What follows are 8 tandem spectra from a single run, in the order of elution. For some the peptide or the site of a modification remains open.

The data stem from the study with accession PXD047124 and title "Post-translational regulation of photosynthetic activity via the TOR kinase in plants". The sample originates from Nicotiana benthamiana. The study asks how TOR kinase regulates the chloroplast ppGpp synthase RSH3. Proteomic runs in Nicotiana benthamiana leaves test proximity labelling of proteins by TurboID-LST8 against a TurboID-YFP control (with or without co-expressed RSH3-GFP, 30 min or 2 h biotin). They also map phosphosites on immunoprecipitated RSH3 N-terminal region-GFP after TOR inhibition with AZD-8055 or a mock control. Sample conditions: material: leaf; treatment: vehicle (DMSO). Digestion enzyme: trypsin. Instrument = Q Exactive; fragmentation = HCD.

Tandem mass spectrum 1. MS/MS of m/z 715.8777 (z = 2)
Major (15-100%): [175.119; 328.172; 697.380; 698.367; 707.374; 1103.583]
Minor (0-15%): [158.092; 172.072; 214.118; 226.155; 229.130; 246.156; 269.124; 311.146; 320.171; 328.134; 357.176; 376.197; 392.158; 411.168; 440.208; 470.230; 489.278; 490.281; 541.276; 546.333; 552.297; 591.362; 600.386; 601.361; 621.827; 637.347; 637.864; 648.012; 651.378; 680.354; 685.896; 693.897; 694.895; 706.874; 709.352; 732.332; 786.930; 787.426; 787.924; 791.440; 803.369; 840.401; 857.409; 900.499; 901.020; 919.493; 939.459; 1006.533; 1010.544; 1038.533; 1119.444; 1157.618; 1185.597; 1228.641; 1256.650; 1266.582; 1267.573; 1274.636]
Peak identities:
175.119,y1
246.156,y2
591.362,y5
791.440,y7
919.493,y9
1006.533,y10
1103.583,y11
552.297,y11++
172.072,b2
328.172,b3
840.401,b9
939.459,b10
470.230,b10++
1038.533,b11
1185.597,b12
1256.650,b13
158.092,y1-NH3
229.130,y2-NH3
376.197,y3-NH3
621.827,y12-NH3++
311.146,b3-NH3
1228.641,a13
706.874,p-H2O++
707.374,p-NH3++
Proposed peptide: NGRPSGAAEVVFAR (99%)
Monoisotopic mass: 1429.7426 Da | Error: -1.2 ppm | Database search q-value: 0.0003 | Measured neutral mass: 1429.741 Da

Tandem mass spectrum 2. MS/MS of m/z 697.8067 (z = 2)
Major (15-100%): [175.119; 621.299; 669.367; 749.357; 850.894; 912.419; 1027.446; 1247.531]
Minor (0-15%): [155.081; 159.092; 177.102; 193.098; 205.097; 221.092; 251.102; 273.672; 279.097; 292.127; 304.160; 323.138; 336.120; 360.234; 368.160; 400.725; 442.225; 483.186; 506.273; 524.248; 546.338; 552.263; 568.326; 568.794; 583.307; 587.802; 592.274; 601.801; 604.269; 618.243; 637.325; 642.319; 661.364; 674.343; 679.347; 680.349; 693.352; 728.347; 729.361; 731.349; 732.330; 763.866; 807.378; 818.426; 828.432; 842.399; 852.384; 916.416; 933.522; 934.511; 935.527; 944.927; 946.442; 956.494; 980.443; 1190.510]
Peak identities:
175.119,y1
304.160,y2
524.248,y4
621.299,y5
749.357,y6
912.419,y7
1027.446,y8
1190.510,y9
1247.531,y10
205.097,b2
368.160,b3
483.186,b4
604.269,y5-NH3
731.349,y6-H2O
732.330,y6-NH3
177.102,a2
155.081,PG internal
193.098,GY-CO internal
221.092,GY internal
251.102,YD-CO internal
279.097,YD internal
292.127,YQ internal
336.120,GYD internal
Proposed peptide: FGYDYQPGYER (99%)
Monoisotopic mass: 1393.5939 Da | Error: +3.6 ppm | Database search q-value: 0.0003 | Measured neutral mass: 1393.599 Da

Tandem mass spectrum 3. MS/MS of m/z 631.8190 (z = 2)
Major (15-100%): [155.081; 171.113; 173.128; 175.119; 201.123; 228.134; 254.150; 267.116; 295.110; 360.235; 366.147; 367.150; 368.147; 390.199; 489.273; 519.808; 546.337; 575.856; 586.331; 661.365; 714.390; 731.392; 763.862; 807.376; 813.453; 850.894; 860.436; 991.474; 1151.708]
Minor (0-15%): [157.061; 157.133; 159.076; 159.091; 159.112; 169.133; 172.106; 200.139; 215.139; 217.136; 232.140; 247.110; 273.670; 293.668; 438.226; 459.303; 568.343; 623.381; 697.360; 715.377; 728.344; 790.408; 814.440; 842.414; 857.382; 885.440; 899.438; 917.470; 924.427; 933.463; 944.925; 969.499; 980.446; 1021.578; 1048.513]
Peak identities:
390.199,y3
731.392,y6
860.436,y7
991.474,y8
159.076,b2
254.150,b3-H2O
Proposed peptide: ASLMEELVNEK (99%)
Monoisotopic mass: 1261.6224 Da | Error: +0.8 ppm | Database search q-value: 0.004 | Measured neutral mass: 1261.623 Da

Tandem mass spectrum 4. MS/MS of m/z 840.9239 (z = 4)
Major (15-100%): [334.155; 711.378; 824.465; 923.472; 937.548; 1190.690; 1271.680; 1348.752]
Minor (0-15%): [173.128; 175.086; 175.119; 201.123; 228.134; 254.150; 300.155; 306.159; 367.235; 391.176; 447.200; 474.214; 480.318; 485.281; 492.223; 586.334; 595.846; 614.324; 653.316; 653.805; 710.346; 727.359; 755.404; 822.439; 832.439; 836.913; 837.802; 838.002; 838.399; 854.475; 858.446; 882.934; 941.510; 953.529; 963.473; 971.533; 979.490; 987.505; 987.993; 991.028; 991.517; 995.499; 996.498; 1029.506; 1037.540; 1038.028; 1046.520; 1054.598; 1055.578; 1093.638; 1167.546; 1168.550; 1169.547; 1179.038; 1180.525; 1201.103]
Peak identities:
755.404,y7
854.475,y8
953.529,y9
1054.598,y10
963.473,y18++
201.123,y2-NH3
882.934,b16-NH3++
Proposed peptide: FSINGKPIYHFMGTSTFSQYTVVHDVSVAK (60%)
Measured neutral mass: 3359.666 Da

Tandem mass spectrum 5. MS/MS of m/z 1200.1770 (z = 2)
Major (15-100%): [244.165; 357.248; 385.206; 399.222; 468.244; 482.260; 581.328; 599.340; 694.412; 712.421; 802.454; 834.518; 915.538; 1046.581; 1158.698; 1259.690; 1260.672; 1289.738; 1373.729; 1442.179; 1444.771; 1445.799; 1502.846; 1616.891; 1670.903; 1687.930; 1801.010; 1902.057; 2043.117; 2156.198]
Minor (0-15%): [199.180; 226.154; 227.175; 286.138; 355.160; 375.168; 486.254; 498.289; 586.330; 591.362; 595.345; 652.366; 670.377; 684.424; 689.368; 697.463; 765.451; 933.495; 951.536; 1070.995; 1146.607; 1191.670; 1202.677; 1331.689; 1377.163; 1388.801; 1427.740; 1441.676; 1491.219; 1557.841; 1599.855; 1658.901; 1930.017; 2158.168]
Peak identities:
244.165,y2
357.248,y3
697.463,y6
834.518,y7
1158.698,y10
1289.738,y11
1388.801,y12
1502.846,y14
1616.891,y15
1687.930,y16
1801.010,y17
1902.057,y18
951.536,y18++
227.175,b2
399.222,b4
498.289,b5
599.340,b6
712.421,b7
1930.017,b19
2043.117,b20
2156.198,b21
226.154,y2-H2O
1599.855,y15-NH3
1670.903,y16-NH3
581.328,b6-H2O
694.412,b7-H2O
765.451,b8-H2O
199.180,a2
684.424,a7
1191.670,p-NH3++
286.138,LGD internal
385.206,LGDV internal
689.368,PNIHNL internal
Proposed peptide: LLGDVTIANGGVMPNIHNLLLPK (99%)
Monoisotopic mass: 2398.3406 Da | Error: -0.5 ppm | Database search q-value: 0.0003 | Measured neutral mass: 2398.339 Da

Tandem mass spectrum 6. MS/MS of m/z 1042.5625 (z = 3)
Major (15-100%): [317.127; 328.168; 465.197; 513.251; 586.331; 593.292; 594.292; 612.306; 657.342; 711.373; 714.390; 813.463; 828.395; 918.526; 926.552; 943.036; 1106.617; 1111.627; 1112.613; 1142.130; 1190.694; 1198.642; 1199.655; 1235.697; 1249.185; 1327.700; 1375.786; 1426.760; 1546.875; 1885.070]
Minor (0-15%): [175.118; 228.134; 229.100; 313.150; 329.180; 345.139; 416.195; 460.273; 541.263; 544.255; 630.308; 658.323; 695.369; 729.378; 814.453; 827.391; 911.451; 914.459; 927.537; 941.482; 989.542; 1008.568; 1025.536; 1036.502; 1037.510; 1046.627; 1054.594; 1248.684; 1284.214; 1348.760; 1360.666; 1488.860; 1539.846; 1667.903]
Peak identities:
460.273,y4
918.526,y8
1046.627,y9
1375.786,y12
1488.860,y13
1885.070,y17
943.036,y17++
1106.617,y20++
1142.130,y21++
1248.684,y23++
1284.214,y24++
630.308,b7
729.378,b8
914.459,b10
329.180,y3-H2O
541.263,b6-H2O
612.306,b7-H2O
711.373,b8-H2O
328.168,PMV internal
1249.185,y23++ iso1
Proposed peptide: GELSATAVNAPMVPAEVLSELKPYVVLAEK (90%)
Monoisotopic mass: 3124.6730 Da | Error: -2.3 ppm | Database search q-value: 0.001 | Measured neutral mass: 3124.666 Da

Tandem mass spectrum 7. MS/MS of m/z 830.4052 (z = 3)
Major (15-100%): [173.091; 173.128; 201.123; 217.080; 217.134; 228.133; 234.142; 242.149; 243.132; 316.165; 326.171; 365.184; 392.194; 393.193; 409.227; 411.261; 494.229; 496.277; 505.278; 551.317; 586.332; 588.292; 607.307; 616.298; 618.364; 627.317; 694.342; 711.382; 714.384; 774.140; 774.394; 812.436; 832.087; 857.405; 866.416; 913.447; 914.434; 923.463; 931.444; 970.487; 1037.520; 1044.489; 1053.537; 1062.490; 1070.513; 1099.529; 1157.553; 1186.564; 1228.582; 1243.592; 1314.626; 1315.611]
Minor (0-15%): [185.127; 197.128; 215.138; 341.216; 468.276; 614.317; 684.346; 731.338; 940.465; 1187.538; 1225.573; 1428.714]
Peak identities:
234.142,y2
365.184,y3
494.229,y4
607.307,y5
694.342,y6
857.405,y7
970.487,y8
1099.529,y9
1186.564,y10
1243.592,y11
1314.626,y12
201.123,b2
616.298,b6
931.444,b9
1062.490,b10
1225.573,y11-H2O
913.447,b9-H2O
1044.489,b10-H2O
1157.553,b11-H2O
173.128,a2
185.127,LA internal
215.138,EL-CO internal
217.080,SE internal
242.149,LAG internal
243.132,EL internal
316.165,PFA internal
Proposed peptide: SLGQETPFAMLAGSELYSLEMSK (99%)
Monoisotopic mass: 2488.1866 Da | Error: +2.9 ppm | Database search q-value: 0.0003 | Measured neutral mass: 2488.194 Da

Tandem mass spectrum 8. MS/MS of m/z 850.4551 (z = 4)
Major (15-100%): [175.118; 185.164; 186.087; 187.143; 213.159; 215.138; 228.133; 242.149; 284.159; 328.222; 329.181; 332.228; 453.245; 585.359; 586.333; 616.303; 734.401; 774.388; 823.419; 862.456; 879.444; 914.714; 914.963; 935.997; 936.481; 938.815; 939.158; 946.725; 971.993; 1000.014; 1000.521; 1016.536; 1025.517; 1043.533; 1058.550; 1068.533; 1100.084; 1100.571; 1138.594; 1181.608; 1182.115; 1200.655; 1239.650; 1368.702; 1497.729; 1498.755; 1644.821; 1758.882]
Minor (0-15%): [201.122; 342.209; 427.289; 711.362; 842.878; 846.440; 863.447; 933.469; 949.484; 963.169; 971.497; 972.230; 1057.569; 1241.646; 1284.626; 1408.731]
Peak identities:
332.228,y3
734.401,y7
862.456,y8
1025.517,y9
1138.594,y10
1239.650,y11
1368.702,y12
1497.729,y13
1644.821,y14
879.444,y15++
935.997,y16++
971.497,y17++
1000.014,y18++
1043.533,y19++
1100.084,y20++
1181.608,y21++
938.815,y26+++
215.138,b2
328.222,b3
427.289,b4
585.359,b6
1200.655,b12
187.143,a2
185.164,LV-CO internal
186.087,GQ internal
201.122,IS internal
213.159,LV internal
228.133,GLG internal
242.149,GAI internal
329.181,ISGA internal
453.245,PGLGQ internal
616.303,PGLGQY internal
971.993,y17++ iso1
1000.521,y18++ iso1
1182.115,y21++ iso1
Proposed peptide: TLLVSAPGLGQYISGAILFEETLYQSTVDGKK (99%)
Monoisotopic mass: 3397.8021 Da | Error: -3.2 ppm | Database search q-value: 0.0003 | Measured neutral mass: 3397.791 Da